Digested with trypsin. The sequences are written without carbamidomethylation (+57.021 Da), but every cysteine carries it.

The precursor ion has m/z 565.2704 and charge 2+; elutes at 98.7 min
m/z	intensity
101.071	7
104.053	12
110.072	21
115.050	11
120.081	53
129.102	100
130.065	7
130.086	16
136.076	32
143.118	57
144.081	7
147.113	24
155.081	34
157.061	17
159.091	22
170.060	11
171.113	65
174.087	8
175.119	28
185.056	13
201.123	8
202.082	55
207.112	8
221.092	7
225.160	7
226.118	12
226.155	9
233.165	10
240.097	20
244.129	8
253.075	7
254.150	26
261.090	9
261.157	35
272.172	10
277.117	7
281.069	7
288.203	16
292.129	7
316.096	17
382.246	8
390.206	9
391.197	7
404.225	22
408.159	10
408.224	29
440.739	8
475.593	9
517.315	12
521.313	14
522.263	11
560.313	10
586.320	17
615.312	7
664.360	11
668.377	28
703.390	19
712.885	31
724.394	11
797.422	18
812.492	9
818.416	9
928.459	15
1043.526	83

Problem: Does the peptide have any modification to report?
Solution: No, none.

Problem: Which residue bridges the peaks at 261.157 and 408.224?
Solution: The gap is 147.067, which matches phenylalanine (F), residue mass 147.068.

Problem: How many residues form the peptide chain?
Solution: It contains 9 residues.

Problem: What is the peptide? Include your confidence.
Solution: SNMEFLFNK
Chance of being right: 0.99

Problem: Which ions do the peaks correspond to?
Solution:
104.053  imm M
120.081  imm F
129.102  y1-H2O
130.086  y1-NH3
147.113  y1
174.087  a2
185.056  b2-NH3
202.082  b2
244.129  y2-NH3
261.157  y2
316.096  b3-NH3
390.206  y6-H2O++
391.197  y3-NH3
408.159  int(MEF)
408.224  y3
521.313  y4
668.377  y5
797.422  y6
928.459  y7
Probably co-isolated: AVVPGVKPQDWISAAR (3+), giving b2 171.113, y1 175.119, y4 404.225, y6 703.390, y7 818.416, y9 1043.526